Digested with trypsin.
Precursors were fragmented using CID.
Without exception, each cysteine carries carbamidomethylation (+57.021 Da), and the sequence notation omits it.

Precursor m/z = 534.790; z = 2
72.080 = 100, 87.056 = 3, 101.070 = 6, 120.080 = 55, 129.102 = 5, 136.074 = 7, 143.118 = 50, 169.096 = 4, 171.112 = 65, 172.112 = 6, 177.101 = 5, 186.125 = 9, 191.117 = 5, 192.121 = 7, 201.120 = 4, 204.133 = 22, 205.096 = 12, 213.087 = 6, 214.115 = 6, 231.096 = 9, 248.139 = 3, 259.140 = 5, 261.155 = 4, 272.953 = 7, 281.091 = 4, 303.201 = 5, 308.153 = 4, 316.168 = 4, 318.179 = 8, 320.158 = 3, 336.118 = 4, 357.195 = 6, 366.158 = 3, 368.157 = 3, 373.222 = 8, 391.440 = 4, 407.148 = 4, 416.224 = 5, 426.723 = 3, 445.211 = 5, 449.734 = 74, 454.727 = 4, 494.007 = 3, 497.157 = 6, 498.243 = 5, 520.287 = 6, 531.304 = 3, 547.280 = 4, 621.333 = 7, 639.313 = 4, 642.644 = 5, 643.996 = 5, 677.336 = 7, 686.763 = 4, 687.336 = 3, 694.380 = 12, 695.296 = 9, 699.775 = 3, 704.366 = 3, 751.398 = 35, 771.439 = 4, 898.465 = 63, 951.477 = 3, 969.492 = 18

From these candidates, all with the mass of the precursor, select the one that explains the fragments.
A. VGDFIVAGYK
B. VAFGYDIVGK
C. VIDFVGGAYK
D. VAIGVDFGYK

(B)

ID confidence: 0.99
Marked peaks: 72.080 Imm-V, 449.734 y8(2+), 171.112 b2, 898.465 y8, 120.080 Imm-F, 143.118 a2, 751.398 y7, 204.133 y2, 969.492 y9, 205.096 int FG, 694.380 y6, 186.125 y2-H2O, 318.179 b3, 136.074 Imm-Y, 357.195 b4-H2O, 303.201 y3, 129.102 y1-H2O, 177.101 int FG-CO, 336.118 int GYD, 368.157 int FGY, 531.304 y5, 951.477 y9-H2O